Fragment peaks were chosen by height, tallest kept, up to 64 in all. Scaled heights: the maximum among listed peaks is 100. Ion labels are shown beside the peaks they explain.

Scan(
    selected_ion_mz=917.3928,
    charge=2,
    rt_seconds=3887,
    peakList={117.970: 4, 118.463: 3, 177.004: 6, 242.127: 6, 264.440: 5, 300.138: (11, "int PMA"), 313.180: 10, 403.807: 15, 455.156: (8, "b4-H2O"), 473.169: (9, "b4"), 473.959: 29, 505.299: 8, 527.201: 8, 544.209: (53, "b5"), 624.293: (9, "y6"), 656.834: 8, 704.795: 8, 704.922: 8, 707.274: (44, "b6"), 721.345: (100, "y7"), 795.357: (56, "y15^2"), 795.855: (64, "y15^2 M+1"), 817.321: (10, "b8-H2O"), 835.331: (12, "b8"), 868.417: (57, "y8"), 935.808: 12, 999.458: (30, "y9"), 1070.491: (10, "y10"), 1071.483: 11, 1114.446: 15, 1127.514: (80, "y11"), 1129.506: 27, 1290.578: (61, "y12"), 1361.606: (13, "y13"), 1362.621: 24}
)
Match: EDPMAYGAMFPGFGGMR [99%]
Modifications: none
Chemical formula: C81H116N20O23S3
Precursor error: +1.4 ppm
Bond coverage: 9 of 16
From protein: Ameloblastin (AMBN, Q9NP70)
Neutral mass: 1832.771 Da

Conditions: organism=Homo sapiens. Digestion of the proteins employed trypsin. Method used for fragmentation: HCD.